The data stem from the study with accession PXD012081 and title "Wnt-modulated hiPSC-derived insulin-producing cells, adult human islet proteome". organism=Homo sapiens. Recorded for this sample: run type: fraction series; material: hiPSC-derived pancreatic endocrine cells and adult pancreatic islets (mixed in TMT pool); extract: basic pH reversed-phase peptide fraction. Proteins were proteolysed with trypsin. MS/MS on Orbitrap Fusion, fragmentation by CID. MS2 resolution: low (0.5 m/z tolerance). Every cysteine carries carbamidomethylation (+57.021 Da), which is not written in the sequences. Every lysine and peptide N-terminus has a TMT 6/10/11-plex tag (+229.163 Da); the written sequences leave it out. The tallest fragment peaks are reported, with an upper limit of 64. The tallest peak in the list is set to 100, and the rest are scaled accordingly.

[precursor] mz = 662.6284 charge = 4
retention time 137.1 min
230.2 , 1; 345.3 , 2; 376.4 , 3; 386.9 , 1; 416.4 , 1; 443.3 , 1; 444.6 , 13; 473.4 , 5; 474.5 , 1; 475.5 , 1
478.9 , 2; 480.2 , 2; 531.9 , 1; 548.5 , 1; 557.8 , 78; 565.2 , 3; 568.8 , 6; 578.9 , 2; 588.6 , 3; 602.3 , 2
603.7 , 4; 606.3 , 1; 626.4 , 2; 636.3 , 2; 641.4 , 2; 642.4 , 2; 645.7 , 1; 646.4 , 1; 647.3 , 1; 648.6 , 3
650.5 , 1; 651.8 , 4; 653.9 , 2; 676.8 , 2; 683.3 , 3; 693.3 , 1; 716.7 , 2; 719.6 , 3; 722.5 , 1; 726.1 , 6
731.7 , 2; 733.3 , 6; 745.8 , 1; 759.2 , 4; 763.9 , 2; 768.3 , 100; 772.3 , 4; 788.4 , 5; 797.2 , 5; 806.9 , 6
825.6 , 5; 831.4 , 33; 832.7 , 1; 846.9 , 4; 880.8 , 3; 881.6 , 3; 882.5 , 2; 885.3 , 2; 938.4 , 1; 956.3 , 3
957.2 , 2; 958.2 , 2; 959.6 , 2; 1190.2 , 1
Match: DAGEGLLAVQITDPEGKPK with a sodium ion in place of a proton (+21.982 Da); the site is not settled (very likely, 90%)
Source protein: Filamin-A (FLNA, P21333)
Protein positions: 1574-1592
Neutral mass: 2646.484 Da
Peak assignments:
376.4 → y1
444.6 → y4^2
557.8 → y6^2
602.3 → b4
641.4 → b5-H2O
768.3 → b13^2
772.3 → b6
797.2 → y10^2